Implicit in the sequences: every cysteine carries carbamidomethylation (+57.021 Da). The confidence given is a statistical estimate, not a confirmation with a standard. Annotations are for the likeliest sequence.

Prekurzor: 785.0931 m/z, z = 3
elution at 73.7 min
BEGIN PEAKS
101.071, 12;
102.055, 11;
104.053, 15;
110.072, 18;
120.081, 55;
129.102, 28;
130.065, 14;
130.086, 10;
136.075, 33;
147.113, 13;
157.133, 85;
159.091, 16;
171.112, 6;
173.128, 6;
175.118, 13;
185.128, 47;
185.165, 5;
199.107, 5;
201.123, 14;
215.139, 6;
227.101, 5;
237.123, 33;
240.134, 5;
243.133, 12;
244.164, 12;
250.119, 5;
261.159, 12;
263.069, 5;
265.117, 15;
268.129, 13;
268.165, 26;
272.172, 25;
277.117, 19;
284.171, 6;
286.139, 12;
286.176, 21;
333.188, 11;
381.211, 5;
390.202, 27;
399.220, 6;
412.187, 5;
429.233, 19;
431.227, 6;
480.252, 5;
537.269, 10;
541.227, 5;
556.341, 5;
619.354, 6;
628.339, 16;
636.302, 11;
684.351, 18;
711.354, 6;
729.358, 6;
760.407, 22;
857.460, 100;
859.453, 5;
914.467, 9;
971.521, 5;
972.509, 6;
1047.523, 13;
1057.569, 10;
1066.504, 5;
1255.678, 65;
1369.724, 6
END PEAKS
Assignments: 147.113 [y1 +K], 284.171 [y2 +H], 760.407 [y6], 857.460 [y7 +P], 429.233 [y7²⁺], 1057.569 [y9 +SL], 1255.678 [y11 +PT], 628.339 [y11²⁺], 185.128 [b2 +AI], 286.176 [b3 +T], 129.102 [y1-H2O], 130.086 [y1-NH3], 268.165 [b3-H2O], 431.227 [b4-H2O], 157.133 [a2], 171.112 [internal PT-CO], 173.128 [internal SL-CO], 199.107 [internal PT], 201.123 [internal SL], 215.139 [internal IT], 227.101 [internal PE], 237.123 [internal TY-CO], 243.133 [internal EI], 261.159 [internal IF], 265.117 [internal TY], 268.129 [internal PTS-H2O], 277.117 [internal FE], 286.139 [internal PTS], 390.202 [internal FEI], 399.220 [internal LPTS], 412.187 [internal TYF], 537.269 [internal FEIF], 541.227 [internal TYFE], 711.354 [internal PPELHH], 102.055 [imm E], 110.072 [imm H], 120.081 [imm F], 136.075 [imm Y]
Top hit: AITYFEIFLPTSLPPELHHK (probable)
Modifications: none; Formula: C114H169N25O29; Precursor error: +2.4 ppm; Bonds covered: 8 of 19; Source protein: Proteasome activator complex subunit 4 (PSME4, Q14997); Position in protein: 210-229; Taxon: Homo sapiens; Measured neutral mass: 2352.257 Da; Residues whose order the peaks leave open: A1-I2, Y4-L9, P10-T11, S12-L13, P15-H18

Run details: The sample analysed here came from Homo sapiens. Recorded for this sample: material: ejaculated spermatozoa. The proteins had been digested by trypsin. Fragmentation was done with HCD.